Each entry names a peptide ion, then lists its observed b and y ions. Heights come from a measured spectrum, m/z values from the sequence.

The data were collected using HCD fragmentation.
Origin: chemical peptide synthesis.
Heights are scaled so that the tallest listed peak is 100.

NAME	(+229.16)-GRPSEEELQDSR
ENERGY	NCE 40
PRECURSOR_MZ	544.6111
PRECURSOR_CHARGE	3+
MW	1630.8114
m/z 175.119 (29) <y1>
m/z 222.150 (10) <b2(2+)>
m/z 262.151 (100) <y2>
m/z 270.676 (4) <b3(2+)>
m/z 287.192 (2) <b1>
m/z 314.192 (2) <b4(2+)>
m/z 377.178 (10) <y3>
m/z 378.714 (9) <b5(2+)>
m/z 443.235 (19) <b6(2+)>
m/z 443.293 (2) <b2>
m/z 505.237 (18) <y4>
m/z 507.756 (54) <b7(2+)>
m/z 564.298 (19) <b8(2+)>
m/z 595.270 (1) <y10(2+)>
m/z 618.321 (24) <y5>
m/z 628.328 (17) <b9(2+)>
m/z 685.841 (51) <b10(2+)>
m/z 729.357 (13) <b11(2+)>
m/z 747.363 (16) <y6>
m/z 756.420 (1) <b5>
m/z 876.406 (12) <y7>
m/z 885.463 (2) <b6>
m/z 1005.448 (5) <y8>
m/z 1014.505 (10) <b7>
m/z 1092.480 (5) <y9>
m/z 1127.589 (4) <b8>
m/z 1189.533 (14) <y10>
END

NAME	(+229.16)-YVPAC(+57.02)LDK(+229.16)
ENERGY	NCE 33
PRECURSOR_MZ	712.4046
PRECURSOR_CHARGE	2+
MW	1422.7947
m/z 376.276 (64) <y1>
m/z 382.712 (1) <y4(2+)>
m/z 393.234 (87) <b1>
m/z 466.757 (6) <y6(2+)>
m/z 491.303 (11) <y2>
m/z 492.302 (100) <b2>
m/z 516.292 (3) <y7(2+)>
m/z 589.355 (1) <b3>
m/z 604.387 (7) <y3>
m/z 660.392 (5) <b4>
m/z 764.417 (9) <y4>
m/z 820.422 (4) <b5>
m/z 835.455 (6) <y5>
m/z 932.507 (80) <y6>
m/z 933.507 (45) <b6>
m/z 1031.576 (11) <y7>
m/z 1048.533 (10) <b7>
END

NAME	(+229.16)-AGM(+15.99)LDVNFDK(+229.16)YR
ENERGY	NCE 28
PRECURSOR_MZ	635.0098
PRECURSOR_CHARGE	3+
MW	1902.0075
m/z 175.119 (6) <y1>
m/z 301.207 (3) <b1>
m/z 338.182 (1) <y2>
m/z 348.224 (32) <y3(2+)>
m/z 358.229 (1) <b2>
m/z 405.737 (2) <y4(2+)>
m/z 479.271 (2) <y5(2+)>
m/z 505.264 (3) <b3>
m/z 536.293 (2) <y6(2+)>
m/z 585.827 (100) <y7(2+)>
m/z 618.348 (1) <b4>
m/z 643.341 (2) <y8(2+)>
m/z 695.440 (1) <y3>
m/z 699.883 (2) <y9(2+)>
m/z 733.375 (20) <b5>
m/z 783.424 (2) <b10(2+)>
m/z 801.911 (3) <y11(2+)>
m/z 832.444 (2) <b6>
m/z 864.955 (4) <b11(2+)>
m/z 946.487 (1) <b7>
m/z 1208.582 (3) <b9>
END

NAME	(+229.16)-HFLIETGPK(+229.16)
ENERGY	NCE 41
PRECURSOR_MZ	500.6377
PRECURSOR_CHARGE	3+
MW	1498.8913
m/z 184.118 (4) <b1(2+)>
m/z 237.168 (33) <y2(2+)>
m/z 257.652 (16) <b2(2+)>
m/z 265.679 (3) <y3(2+)>
m/z 314.194 (9) <b3(2+)>
m/z 316.202 (1) <y4(2+)>
m/z 367.229 (87) <b1>
m/z 370.736 (1) <b4(2+)>
m/z 376.276 (53) <y1>
m/z 473.328 (48) <y2>
m/z 514.298 (100) <b2>
m/z 530.350 (32) <y3>
m/z 627.382 (60) <b3>
m/z 631.398 (22) <y4>
m/z 740.466 (9) <b4>
m/z 760.440 (8) <y5>
m/z 869.508 (3) <b5>
m/z 873.524 (1) <y6>
END

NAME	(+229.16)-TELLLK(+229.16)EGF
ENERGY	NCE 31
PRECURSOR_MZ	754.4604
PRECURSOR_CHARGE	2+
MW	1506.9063
m/z 166.086 (1) <y1>
m/z 331.218 (21) <b1>
m/z 460.260 (49) <b2>
m/z 573.345 (45) <b3>
m/z 578.889 (65) <b6(2+)>
m/z 643.410 (100) <b7(2+)>
m/z 671.921 (42) <b8(2+)>
m/z 686.429 (68) <b4>
m/z 709.408 (49) <y4>
m/z 799.513 (45) <b5>
m/z 822.492 (46) <y5>
m/z 935.576 (39) <y6>
m/z 1048.660 (32) <y7>
m/z 1177.703 (27) <y8>
END

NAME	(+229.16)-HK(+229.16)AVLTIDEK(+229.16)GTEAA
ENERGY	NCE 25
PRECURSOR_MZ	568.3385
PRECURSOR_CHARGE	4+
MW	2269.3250
m/z 161.092 (21) <y2>
m/z 290.135 (4) <y3>
m/z 298.869 (1) <b4(3+)>
m/z 336.564 (1) <b5(3+)>
m/z 370.246 (7) <b6(3+)>
m/z 398.266 (1) <b3(2+)>
m/z 407.941 (2) <b7(3+)>
m/z 446.283 (17) <b8(3+)>
m/z 447.800 (6) <b4(2+)>
m/z 448.204 (3) <y5>
m/z 467.756 (1) <y7(2+)>
m/z 489.297 (10) <b9(3+)>
m/z 504.342 (8) <b5(2+)>
m/z 554.866 (27) <b6(2+)>
m/z 608.383 (76) <b10(3+)>
m/z 611.408 (17) <b7(2+)>
m/z 627.391 (25) <b11(3+)>
m/z 661.073 (37) <b12(3+)>
m/z 668.921 (13) <b8(2+)>
m/z 704.087 (100) <b13(3+)>
m/z 727.766 (18) <b14(3+)>
m/z 733.443 (4) <b9(2+)>
m/z 805.462 (2) <y6>
m/z 934.504 (1) <y7>
m/z 1049.531 (2) <y8>
END

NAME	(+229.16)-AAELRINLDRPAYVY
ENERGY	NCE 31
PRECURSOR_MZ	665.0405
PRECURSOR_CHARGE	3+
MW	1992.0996
m/z 182.081 (17) <y1>
m/z 385.740 (17) <b5(2+)>
m/z 501.287 (67) <b3>
m/z 613.359 (50) <b9(2+)>
m/z 746.917 (100) <y12(2+)>
m/z 768.404 (33) <y6>
END

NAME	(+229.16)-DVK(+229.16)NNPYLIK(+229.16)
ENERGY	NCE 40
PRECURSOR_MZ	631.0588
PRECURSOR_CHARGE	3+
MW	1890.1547
m/z 345.197 (100) <b1>
m/z 376.276 (66) <y1>
m/z 401.265 (3) <b3(2+)>
m/z 444.266 (8) <b2>
m/z 458.287 (11) <b4(2+)>
m/z 489.360 (36) <y2>
m/z 515.308 (43) <b5(2+)>
m/z 563.835 (16) <b6(2+)>
m/z 602.444 (28) <y3>
m/z 645.366 (25) <b7(2+)>
m/z 701.908 (9) <b8(2+)>
m/z 724.456 (4) <y8(2+)>
m/z 758.450 (5) <b9(2+)>
m/z 765.507 (11) <y4>
m/z 773.990 (20) <y9(2+)>
m/z 862.560 (26) <y5>
m/z 976.603 (4) <y6>
m/z 1029.609 (5) <b5>
END